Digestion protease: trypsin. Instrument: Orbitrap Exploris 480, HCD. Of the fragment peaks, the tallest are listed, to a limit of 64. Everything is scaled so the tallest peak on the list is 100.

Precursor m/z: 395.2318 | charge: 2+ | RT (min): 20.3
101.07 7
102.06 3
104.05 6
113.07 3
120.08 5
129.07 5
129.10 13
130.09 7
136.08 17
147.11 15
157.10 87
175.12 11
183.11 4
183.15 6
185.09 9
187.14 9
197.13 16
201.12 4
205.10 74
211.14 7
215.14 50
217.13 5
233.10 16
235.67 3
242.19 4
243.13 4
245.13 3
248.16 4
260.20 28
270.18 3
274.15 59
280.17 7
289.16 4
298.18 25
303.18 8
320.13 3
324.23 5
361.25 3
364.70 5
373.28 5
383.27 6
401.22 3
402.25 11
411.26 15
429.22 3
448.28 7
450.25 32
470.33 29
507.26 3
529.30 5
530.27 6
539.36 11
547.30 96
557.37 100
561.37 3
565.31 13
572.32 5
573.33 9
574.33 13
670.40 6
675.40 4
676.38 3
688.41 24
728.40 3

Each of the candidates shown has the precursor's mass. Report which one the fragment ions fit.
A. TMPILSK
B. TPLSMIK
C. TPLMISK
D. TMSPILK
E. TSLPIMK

Candidate D. The counts of b and y ions that match are 4 for A, 4 for B, 2 for C, 10 for D and 2 for E.

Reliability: almost certain, 99%
Peak assignments: imm(M) (104.05) | y1-H2O (129.10) | y1-NH3 (130.09) | y1 (147.11) | a2 (205.10) | b2 (233.10) | y4++ (235.67) | y2-H2O (242.19) | y2 (260.20) | y5-H2O++ (270.18) | internal SPI-H2O (280.17) | internal SPI (298.18) | b3 (320.13) | internal PIL (324.23) | y3 (373.28) | internal SPIL (411.26) | internal MSPI (429.22) | y4 (470.33) | b5 (530.27) | y5-H2O (539.36) | y5 (557.37) | y6-H2O (670.40) | y6 (688.41)